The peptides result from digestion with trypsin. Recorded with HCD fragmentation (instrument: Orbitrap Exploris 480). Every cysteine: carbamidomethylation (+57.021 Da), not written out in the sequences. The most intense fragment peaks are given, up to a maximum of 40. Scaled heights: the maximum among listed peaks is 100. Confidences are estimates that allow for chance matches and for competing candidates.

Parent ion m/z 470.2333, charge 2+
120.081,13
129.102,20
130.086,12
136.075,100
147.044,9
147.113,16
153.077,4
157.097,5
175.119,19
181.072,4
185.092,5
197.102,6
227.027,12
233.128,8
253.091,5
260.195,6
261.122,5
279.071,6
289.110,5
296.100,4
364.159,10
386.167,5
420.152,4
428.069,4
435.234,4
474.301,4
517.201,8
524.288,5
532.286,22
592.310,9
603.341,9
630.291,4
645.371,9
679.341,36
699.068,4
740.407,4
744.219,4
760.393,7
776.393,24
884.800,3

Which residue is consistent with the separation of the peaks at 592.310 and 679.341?
They sit 87.031 apart, and that matches serine (S) (residue mass 87.032).

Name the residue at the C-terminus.
Lysine, written K.

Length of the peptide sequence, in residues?
Residues: 8.

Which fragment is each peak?
- 147.11: y1 +K
- 260.20: y2 +L
- 592.31: y5 +SNM
- 679.34: y6 +S
- 776.39: y7 +P
- 261.12: b2 +YP
- 129.10: y1-18
- 130.09: y1-17
- 233.13: a2
- 157.10: int(PS-28)
- 185.09: int(PS)
- 289.11: int(SSN)
- 386.17: int(PSSN)
- 420.15: int(SSNM)
- 630.29: int(PSSNML)
- 136.08: immonium Y

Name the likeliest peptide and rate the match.
YPSSNMLK (high)